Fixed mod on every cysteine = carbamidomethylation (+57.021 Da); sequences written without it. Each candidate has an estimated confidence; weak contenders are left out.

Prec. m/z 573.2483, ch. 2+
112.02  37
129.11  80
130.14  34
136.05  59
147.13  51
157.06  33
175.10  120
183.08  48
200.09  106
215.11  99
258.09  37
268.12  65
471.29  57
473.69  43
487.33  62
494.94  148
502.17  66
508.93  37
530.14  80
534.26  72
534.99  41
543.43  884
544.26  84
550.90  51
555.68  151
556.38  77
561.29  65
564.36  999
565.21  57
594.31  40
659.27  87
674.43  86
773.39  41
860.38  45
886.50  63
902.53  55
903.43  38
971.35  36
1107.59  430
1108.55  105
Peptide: Y[Phospho]EVGENNLK (near certain)
PTMs: phosphorylation on Y1
Mass error: +1.6 ppm
Backbone bonds with an ion: 5 of 8
Measured neutral mass: 1144.482 Da
Ion assignments: 147.13 (y1), 674.43 (y6), 773.39 (y7), 902.53 (y8), 886.50 (b7), 129.11 (y1-H2O), 471.29 (y4-NH3), 564.36 (precursor-H2O^2), 903.43 (y8 13C)

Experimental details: The sample analysed here came from Homo sapiens. SDS-PAGE gel bands reduced (TCEP), alkylated (iodoacetamide), in-gel trypsin digested; nanoAcquity UPLC on CSH C18, 60 min gradient; Orbitrap Fusion top-speed DDA, Orbitrap MS1 at 240,000, HCD with ion trap MS/MS. Recorded for this sample: material: purified recombinant Drp1 protein; extract: in-gel trypsin digest. The peptides were measured on Orbitrap Fusion. Expect fragment mass errors of up to 0.5 m/z.